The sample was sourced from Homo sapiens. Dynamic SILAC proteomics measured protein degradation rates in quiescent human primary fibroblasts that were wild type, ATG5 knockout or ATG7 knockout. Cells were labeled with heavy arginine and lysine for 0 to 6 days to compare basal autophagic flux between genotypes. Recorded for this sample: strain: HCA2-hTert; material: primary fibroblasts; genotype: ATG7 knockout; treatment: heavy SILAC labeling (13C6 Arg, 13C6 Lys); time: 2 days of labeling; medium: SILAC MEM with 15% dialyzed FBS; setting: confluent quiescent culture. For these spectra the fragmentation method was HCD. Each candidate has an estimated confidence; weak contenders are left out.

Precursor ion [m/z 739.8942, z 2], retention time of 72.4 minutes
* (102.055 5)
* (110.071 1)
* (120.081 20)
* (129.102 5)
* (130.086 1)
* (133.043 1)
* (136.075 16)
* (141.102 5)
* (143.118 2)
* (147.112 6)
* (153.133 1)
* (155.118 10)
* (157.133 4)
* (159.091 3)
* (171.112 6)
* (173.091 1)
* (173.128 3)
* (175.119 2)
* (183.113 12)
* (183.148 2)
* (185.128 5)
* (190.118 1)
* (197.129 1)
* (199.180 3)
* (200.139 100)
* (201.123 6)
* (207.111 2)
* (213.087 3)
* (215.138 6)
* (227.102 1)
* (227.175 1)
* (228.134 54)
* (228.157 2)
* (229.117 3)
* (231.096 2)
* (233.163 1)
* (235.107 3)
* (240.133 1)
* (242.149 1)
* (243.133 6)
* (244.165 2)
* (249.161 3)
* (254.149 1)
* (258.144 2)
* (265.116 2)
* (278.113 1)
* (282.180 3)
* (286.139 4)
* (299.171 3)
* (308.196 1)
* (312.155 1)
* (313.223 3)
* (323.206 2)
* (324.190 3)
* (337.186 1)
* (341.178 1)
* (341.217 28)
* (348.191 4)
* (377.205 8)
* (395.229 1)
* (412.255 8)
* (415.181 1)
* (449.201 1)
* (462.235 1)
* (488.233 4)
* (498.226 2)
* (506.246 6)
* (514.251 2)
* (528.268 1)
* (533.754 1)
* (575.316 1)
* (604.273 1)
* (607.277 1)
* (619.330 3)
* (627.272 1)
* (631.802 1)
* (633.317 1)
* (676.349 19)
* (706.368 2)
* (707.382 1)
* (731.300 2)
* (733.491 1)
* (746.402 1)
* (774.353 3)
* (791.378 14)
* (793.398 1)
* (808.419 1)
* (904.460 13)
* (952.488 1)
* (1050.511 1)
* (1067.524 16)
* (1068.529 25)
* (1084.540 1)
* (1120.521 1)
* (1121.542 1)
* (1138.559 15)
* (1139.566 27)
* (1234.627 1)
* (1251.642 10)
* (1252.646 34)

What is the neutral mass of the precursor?
A neutral mass of 1477.774 Da follows from (m/z − 1.00728) × 2.

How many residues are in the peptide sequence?
It has 13 residues.

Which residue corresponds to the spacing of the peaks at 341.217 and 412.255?
Peak-to-peak difference 71.038; matches alanine (A), residue mass 71.037.

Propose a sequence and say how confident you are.
NILAYIDGLETEK
Reliability: 99%

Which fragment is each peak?
102.055 is imm. E | 129.102 is y1-18 | 130.086 is y1-17 | 136.075 is imm. Y | 143.118 is int GL-28 | 147.112 is y1 | 157.133 is int LA-28 | 171.112 is int GL | 185.128 is int LA | 199.180 is int IL-28 | 200.139 is a2 | 201.123 is int ID-28 | 207.111 is int AY-28 | 213.087 is int ET-18 | 215.138 is int LE-28 | 227.175 is int IL | 228.134 is b2 | 229.117 is int ID | 231.096 is int ET | 235.107 is int AY | 243.133 is int LE | 258.144 is y2-18 | 286.139 is int IDG | 313.223 is a3 | 323.206 is b3-18 | 324.190 is b3-17 | 341.217 is b3 | 348.191 is int LAY | 377.205 is y3 | 395.229 is b4-17 | 412.255 is b4 | 415.181 is int DGLE | 449.201 is int YIDG | 488.233 is y4-18 | 506.246 is y4 | 575.316 is b5 | 619.330 is y5 | 676.349 is y6 | 774.353 is y7-17 | 791.378 is y7 | 904.460 is y8 | 1067.524 is y9 | 1121.542 is y10-17 | 1138.559 is y10 | 1234.627 is y11-17 | 1251.642 is y11

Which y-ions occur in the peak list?
y1, y3, y4, y5, y6, y7, y8, y9, y10 and y11.

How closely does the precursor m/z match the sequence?
We calculate m/z 739.8905, so the error is +5.0 ppm.

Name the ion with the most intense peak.
m/z 200.139: a2, the first 2 residues (NI), charge 1+, minus CO.

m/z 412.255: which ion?
m/z 412.255 is identified as b4, representing the first 4 residues (NILA), charge 1+.